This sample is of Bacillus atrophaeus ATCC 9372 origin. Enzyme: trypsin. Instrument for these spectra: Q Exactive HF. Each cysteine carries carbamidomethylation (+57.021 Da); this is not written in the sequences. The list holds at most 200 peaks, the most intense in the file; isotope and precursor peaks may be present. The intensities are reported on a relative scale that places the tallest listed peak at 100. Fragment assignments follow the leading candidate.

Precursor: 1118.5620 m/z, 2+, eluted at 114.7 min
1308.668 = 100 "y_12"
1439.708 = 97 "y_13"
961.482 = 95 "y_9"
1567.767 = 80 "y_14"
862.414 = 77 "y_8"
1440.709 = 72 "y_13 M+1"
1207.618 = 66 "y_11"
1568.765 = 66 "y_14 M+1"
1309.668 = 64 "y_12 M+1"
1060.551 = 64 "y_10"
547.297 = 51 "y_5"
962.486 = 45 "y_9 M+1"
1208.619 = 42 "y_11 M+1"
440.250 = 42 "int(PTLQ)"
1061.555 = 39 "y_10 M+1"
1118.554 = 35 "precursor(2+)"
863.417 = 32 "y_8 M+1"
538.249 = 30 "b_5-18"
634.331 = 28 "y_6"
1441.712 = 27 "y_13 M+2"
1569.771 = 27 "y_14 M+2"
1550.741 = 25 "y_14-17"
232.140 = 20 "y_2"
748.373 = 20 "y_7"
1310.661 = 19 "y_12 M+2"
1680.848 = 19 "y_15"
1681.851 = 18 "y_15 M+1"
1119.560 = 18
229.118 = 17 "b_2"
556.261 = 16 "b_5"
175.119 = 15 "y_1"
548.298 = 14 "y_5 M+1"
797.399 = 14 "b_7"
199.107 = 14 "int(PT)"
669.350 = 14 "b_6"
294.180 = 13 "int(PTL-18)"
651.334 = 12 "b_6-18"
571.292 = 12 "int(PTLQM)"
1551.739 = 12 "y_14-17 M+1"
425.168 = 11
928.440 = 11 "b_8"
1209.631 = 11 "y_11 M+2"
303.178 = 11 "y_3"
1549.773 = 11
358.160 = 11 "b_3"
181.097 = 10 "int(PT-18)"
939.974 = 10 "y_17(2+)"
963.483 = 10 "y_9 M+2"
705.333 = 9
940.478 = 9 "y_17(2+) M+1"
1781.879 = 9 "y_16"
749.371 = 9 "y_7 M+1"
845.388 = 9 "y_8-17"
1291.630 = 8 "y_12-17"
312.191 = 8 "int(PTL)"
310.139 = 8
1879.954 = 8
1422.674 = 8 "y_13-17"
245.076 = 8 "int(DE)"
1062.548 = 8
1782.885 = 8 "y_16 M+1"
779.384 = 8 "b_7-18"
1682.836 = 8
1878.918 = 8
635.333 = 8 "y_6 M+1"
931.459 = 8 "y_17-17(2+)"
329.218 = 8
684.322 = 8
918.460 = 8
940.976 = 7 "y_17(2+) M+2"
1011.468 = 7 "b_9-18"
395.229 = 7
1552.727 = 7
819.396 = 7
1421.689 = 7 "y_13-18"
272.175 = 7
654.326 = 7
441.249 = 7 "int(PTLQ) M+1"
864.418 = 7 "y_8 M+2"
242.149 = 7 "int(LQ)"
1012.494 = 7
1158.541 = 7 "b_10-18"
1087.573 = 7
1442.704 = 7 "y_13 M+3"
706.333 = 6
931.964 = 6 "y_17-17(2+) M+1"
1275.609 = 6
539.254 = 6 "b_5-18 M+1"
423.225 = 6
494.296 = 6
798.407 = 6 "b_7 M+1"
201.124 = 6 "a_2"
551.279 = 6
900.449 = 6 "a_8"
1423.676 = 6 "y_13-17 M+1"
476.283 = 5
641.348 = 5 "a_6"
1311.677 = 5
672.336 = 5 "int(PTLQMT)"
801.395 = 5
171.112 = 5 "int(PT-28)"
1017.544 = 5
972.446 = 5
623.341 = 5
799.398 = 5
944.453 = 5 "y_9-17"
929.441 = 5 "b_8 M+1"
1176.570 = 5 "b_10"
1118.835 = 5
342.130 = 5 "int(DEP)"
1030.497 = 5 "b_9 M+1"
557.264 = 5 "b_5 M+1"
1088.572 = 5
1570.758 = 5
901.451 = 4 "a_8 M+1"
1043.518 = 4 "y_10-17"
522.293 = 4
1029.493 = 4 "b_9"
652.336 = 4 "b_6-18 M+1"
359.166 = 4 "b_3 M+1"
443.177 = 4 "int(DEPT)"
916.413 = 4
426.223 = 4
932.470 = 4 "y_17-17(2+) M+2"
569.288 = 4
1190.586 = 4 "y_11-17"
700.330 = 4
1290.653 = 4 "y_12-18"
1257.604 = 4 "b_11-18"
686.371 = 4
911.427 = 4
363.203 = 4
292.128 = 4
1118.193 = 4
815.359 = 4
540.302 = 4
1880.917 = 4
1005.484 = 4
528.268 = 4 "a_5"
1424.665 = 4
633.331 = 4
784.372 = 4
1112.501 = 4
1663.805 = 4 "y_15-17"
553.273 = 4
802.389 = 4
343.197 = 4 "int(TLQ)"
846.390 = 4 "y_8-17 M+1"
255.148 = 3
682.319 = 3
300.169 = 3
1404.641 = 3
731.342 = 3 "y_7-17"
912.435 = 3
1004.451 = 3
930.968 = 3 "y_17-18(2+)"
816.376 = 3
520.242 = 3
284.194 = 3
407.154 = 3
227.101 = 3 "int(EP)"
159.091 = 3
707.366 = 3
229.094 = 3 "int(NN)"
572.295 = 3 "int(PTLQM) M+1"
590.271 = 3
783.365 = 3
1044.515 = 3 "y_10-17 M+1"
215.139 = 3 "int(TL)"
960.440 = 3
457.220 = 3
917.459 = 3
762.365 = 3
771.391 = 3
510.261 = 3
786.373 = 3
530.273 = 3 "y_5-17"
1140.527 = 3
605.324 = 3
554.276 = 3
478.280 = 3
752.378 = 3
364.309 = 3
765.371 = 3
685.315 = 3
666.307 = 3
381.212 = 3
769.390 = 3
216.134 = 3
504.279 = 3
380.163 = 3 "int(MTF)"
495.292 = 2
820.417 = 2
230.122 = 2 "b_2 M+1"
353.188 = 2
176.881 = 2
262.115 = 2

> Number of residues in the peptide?
Its length is 20 residues.

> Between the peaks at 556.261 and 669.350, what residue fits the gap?
The peaks are 113.089 apart, matching leucine or isoleucine (L/I) with residue mass 113.084.

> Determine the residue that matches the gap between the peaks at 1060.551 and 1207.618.
The match is phenylalanine (F): gap 147.067, residue mass 147.068.

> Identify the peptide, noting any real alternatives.
1. IDEPTLQMTFVVNNSPFAGR [0.99]